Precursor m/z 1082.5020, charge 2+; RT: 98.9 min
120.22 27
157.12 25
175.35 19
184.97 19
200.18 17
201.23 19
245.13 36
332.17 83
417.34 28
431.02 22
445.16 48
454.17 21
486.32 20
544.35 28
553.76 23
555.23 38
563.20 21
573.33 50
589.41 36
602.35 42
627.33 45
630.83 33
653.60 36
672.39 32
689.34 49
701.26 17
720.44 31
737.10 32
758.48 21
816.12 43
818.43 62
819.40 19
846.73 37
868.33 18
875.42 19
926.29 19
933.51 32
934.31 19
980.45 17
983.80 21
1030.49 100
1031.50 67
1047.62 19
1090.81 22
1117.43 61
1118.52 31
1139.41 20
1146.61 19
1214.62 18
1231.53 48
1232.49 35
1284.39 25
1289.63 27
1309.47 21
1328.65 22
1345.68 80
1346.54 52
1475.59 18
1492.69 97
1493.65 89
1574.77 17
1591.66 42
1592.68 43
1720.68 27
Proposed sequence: SPFLQVFNNSPDESTYYR
Confidence in the match: 99%
Modified residues: none
Calculated mass: 2162.9909 Da
Error: -0.7 ppm
Backbone bonds with an ion: 12 of 17
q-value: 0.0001
Peak annotations: 120.22: imm. F, 157.12: a2 or y1-H2O, 184.97: b2, 332.17: b3, 417.34: a4, 445.16: b4, 555.23: b5-H2O, 573.33: b5, 602.35: y4, 672.39: b6, 689.34: y5, 818.43: y6, 933.51: b8, 934.31: b8 isotope, 1030.49: y8, 1031.50: y8 isotope, 1047.62: b9, 1117.43: y9, 1118.52: y9 isotope, 1214.62: b11-NH3, 1231.53: y10, 1232.49: y10 isotope, 1328.65: b12-H2O, 1345.68: y11, 1346.54: y11 isotope, 1475.59: y12-NH3 or b13, 1492.69: y12, 1493.65: y12 isotope, 1574.77: y13-NH3, 1591.66: y13, 1592.68: y13 isotope

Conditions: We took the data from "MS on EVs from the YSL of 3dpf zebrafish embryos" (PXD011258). Sample species: Danio rerio. Experimental condition: material: extracellular vesicles. Proteins were cut into peptides with trypsin. Acquired on LTQ Orbitrap with HCD. Expect fragment mass errors of up to 0.5 m/z.